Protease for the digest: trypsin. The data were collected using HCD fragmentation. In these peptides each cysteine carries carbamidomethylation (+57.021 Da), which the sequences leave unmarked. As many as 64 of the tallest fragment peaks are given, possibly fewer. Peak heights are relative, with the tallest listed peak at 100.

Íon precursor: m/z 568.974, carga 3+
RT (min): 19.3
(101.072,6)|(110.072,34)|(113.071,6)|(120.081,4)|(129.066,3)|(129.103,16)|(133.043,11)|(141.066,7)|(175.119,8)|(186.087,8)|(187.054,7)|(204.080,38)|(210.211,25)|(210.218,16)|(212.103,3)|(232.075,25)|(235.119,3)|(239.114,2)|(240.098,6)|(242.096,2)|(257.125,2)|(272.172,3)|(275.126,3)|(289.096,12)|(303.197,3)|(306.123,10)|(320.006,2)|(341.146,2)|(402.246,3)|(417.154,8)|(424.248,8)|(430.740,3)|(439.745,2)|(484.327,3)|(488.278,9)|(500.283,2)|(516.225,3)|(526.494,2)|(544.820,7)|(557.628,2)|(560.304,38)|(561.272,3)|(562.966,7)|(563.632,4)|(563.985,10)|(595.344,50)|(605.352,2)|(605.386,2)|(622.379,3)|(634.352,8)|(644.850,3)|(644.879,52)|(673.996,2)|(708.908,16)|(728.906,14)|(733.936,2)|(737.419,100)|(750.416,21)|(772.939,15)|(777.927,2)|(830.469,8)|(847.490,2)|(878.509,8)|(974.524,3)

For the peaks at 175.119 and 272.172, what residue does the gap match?
Difference 97.053, in line with proline (P) (residue mass 97.053).

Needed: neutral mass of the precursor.
That works out to 1703.900 Da: (m/z − 1.00728) × 3.

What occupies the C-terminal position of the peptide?
Residue: arginine (R).

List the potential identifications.
CAGQVTIQGPAPPRPR
Estimated probability: 99%

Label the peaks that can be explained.
  101.072 imm Q
  129.066 internal AG
  133.043 a1
  175.119 y1
  186.087 internal GQ
  204.080 a2
  232.075 b2
  257.125 internal AGQ
  272.172 y2
  289.096 b3
  417.154 b4
  424.248 y8++
  488.278 y9++
  516.225 b5
  544.820 y10++
  562.966 p-H2O+++
  595.344 y11++
  605.352 y5-NH3
  622.379 y5
  644.879 y12++
  708.908 y13++
  728.906 y14-NH3++
  737.419 y14++
  772.939 y15++
  830.469 y8-NH3
  847.490 y8

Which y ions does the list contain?
y1, y2, y5, y8, y9, y10, y11, y12, y13, y14 and y15.

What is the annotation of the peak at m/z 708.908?
m/z 708.908 corresponds to y13++, i.e. the last 13 residues (QVTIQGPAPPRPR), charge 2+.